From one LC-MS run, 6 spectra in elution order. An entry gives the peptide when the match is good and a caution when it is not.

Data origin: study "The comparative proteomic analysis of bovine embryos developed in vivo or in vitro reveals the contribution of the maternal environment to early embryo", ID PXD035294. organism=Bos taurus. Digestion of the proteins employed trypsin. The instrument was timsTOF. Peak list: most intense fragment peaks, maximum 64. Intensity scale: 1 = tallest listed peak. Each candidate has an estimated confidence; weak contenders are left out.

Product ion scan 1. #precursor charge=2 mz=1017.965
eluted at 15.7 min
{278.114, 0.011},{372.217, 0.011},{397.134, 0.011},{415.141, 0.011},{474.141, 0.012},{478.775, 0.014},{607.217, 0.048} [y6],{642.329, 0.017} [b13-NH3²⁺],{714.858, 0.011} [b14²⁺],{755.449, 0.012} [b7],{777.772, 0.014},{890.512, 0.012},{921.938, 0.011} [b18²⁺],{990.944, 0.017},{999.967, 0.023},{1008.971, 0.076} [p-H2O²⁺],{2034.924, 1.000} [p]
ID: HPKPVPVSNAEGSQPDDSSS (prob. 60%)

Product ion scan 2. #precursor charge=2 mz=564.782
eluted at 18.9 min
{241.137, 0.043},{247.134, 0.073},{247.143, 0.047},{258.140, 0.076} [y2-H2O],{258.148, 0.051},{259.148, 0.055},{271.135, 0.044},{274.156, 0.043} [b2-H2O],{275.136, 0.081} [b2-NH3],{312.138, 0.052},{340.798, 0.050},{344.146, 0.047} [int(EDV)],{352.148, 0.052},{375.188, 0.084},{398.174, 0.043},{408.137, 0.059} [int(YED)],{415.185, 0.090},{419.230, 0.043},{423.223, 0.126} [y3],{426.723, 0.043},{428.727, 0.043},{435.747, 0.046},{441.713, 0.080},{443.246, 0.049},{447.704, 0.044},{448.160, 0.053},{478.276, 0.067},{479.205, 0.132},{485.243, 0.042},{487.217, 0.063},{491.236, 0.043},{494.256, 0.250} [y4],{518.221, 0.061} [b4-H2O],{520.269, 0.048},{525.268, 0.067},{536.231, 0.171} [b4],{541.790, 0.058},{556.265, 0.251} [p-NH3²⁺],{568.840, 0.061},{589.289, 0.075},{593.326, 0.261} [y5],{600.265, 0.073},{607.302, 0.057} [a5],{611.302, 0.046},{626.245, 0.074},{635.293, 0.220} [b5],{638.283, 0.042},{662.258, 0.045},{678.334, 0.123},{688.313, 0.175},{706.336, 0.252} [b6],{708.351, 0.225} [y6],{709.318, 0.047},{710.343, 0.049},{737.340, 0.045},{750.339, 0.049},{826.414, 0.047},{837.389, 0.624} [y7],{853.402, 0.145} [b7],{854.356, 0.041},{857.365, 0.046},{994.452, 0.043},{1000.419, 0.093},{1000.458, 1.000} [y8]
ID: KYEDVAFEK (prob. 99%)

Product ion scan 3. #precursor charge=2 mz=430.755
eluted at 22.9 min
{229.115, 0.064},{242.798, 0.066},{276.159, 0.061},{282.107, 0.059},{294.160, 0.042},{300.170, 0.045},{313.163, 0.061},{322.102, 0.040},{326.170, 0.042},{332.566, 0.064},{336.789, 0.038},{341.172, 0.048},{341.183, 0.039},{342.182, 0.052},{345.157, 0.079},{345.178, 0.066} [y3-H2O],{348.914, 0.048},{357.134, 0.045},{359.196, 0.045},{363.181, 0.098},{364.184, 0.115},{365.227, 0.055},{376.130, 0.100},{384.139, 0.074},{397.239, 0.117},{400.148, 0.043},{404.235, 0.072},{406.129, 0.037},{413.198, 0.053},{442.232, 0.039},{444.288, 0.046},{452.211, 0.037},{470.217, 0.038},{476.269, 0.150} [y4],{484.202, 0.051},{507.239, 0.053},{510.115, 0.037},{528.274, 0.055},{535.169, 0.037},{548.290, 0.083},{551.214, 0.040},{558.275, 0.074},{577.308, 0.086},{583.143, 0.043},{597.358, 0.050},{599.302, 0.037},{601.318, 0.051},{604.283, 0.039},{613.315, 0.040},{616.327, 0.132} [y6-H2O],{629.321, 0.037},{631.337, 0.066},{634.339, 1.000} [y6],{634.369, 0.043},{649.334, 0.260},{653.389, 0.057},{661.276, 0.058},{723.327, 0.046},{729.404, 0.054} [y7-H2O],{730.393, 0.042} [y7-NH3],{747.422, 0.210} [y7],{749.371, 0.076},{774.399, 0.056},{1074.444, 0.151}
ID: LIGTLSEK (prob. 99%)

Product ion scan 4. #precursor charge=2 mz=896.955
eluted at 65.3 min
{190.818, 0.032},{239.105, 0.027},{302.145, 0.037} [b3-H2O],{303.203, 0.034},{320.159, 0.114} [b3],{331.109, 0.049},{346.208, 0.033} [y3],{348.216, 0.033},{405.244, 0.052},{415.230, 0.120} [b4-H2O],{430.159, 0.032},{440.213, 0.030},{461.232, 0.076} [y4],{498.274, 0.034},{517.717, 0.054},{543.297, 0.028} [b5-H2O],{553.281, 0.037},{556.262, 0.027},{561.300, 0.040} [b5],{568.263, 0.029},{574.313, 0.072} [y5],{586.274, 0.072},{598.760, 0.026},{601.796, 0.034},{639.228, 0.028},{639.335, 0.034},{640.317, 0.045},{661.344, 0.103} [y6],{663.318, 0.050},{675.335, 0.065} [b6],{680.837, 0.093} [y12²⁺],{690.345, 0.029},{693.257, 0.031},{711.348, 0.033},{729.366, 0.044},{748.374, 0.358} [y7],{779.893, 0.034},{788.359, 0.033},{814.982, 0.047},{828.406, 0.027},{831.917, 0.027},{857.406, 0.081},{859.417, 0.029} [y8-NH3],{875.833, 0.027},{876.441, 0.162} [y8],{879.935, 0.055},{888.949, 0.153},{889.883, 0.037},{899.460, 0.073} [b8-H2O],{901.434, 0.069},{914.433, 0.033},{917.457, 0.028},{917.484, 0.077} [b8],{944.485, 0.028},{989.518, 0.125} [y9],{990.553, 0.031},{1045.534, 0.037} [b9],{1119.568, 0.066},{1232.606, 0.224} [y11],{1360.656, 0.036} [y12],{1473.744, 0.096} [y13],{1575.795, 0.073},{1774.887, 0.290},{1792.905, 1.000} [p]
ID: FATLQNELQSSLDAQK (prob. 99%)

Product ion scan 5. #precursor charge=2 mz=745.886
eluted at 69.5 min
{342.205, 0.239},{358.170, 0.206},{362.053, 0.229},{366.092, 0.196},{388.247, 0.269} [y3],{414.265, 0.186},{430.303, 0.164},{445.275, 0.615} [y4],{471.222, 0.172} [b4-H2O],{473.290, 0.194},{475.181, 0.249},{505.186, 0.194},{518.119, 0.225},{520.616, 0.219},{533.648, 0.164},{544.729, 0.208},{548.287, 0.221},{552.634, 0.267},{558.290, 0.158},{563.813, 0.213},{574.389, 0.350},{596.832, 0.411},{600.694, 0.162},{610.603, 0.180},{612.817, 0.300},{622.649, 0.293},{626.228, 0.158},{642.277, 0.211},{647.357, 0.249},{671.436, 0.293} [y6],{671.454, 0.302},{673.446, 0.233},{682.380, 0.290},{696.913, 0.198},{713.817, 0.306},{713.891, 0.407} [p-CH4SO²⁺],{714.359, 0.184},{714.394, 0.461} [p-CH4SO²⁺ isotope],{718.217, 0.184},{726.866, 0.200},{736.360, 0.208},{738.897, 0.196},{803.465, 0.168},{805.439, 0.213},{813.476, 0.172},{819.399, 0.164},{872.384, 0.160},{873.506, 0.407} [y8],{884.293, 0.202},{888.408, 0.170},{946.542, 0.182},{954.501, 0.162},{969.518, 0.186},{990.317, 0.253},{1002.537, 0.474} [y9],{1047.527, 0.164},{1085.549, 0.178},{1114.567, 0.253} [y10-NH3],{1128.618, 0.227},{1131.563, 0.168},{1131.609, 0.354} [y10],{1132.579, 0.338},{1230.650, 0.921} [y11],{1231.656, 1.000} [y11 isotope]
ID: LM(+15.99)VEESDLLGQLK (prob. 99%)

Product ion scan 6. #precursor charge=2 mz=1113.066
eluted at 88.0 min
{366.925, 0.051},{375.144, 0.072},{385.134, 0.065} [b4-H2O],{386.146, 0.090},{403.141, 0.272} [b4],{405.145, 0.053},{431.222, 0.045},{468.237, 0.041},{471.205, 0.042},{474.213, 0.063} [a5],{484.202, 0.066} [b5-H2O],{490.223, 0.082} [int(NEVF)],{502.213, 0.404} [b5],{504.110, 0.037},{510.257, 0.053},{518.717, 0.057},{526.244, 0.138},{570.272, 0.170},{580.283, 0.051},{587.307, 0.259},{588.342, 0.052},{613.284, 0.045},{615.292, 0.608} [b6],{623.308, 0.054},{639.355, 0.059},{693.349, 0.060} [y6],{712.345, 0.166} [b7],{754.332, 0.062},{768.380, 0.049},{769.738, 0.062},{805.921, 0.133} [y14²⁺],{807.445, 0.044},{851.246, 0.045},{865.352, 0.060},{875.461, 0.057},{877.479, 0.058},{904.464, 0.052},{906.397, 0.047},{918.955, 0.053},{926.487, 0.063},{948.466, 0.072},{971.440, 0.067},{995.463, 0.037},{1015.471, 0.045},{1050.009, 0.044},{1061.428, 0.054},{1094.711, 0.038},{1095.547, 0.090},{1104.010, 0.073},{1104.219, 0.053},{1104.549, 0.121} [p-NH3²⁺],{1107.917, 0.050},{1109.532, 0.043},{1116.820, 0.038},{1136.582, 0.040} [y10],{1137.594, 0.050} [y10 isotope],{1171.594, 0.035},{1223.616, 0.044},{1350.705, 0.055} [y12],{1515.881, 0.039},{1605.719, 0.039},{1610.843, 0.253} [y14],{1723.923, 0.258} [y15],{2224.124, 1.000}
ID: SDAEVLPYTLQTTIGNEVFK (prob. 90%)